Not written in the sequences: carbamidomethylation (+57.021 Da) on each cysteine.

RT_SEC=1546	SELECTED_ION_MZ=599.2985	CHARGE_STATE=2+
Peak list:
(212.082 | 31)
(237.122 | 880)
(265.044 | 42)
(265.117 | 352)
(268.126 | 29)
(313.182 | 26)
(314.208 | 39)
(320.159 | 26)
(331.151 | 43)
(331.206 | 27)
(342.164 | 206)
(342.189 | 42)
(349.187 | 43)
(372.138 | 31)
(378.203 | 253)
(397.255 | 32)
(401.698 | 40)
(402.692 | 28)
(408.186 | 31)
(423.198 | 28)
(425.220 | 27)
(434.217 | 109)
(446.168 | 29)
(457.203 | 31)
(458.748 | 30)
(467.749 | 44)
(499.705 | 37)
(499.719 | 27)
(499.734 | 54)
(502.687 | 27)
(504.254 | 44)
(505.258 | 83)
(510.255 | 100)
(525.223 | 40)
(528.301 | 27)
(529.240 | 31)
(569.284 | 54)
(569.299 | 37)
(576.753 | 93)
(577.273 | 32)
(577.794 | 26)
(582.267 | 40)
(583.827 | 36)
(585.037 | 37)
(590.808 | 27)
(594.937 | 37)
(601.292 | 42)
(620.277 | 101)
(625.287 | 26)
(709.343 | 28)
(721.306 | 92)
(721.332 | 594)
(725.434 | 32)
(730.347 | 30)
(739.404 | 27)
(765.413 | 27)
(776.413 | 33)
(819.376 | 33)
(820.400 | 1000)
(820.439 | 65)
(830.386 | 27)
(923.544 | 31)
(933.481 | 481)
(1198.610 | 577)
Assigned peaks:
m/z 434.217: y3 +CVR
m/z 505.258: y4 +A
m/z 620.277: y5 +D
m/z 721.332: y6 +T
m/z 820.400: y7 +V
m/z 933.481: y8 +I
m/z 265.117: b2 +TY
m/z 378.203: b3 +I
m/z 401.698: y7-18^2+
m/z 237.122: a2
m/z 314.208: IVT internal
m/z 446.168: DACV internal
Best candidate: TYIVTDACVR (99%)
PTMs: only the fixed ones
Elemental formula: C51H84N14O17S
Precursor error: -2.9 ppm
Source protein: Ferredoxin-1 (fdxA, Q45972)
Protein positions: 2-11
Observed mass: 1196.582 Da
Residues whose order the peaks leave open: T1-Y2, C8-R10

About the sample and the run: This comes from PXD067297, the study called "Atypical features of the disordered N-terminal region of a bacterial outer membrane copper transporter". Sample organism: Caulobacter vibrioides NA1000. Sample conditions: strain: NA1000; medium: PYE. Enzyme: trypsin. Measured on timsTOF Pro.